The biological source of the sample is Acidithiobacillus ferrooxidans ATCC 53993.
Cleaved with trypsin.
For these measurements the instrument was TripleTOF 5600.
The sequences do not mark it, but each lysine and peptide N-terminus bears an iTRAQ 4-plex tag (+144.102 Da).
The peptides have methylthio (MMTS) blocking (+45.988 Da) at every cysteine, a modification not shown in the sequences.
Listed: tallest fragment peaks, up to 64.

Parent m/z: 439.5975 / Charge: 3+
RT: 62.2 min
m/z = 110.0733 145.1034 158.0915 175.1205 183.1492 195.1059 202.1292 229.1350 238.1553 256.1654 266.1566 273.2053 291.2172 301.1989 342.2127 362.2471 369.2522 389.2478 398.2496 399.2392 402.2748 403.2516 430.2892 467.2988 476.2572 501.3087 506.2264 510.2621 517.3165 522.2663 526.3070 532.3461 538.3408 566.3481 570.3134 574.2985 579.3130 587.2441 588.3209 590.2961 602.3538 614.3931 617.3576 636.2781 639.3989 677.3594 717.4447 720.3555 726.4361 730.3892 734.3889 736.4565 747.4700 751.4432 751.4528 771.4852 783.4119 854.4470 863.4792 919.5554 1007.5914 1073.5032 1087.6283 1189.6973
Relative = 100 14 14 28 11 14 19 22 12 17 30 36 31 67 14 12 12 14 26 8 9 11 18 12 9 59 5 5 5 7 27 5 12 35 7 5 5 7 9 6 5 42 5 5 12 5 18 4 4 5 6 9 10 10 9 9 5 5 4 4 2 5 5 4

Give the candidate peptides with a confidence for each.
GVPPAHIAALAR
Estimated probability: 99%

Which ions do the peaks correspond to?
* 175.1205 = y1
* 501.3087 = y5
* 614.3931 = y6
* 751.4528 = y7
* 919.5554 = y9
* 202.1292 = b1
* 301.1989 = b2
* 398.2496 = b3
* 566.3481 = b5
* 158.0915 = y1-NH3
* 342.2127 = y3-NH3
* 273.2053 = a2
* 538.3408 = a5
* 256.1654 = IAA internal
* 110.0733 = imm. H

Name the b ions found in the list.
b1, b2, b3 and b5.

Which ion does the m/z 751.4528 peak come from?
The peak at m/z 751.4528 is y7: the last 7 residues (HIAALAR), charge 1+.

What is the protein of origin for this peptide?
Thymidylate kinase (tmk, B7JC13), residues 115 to 126.

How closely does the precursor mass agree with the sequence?
Calculation gives m/z 439.6022, hence an error of -10.6 ppm.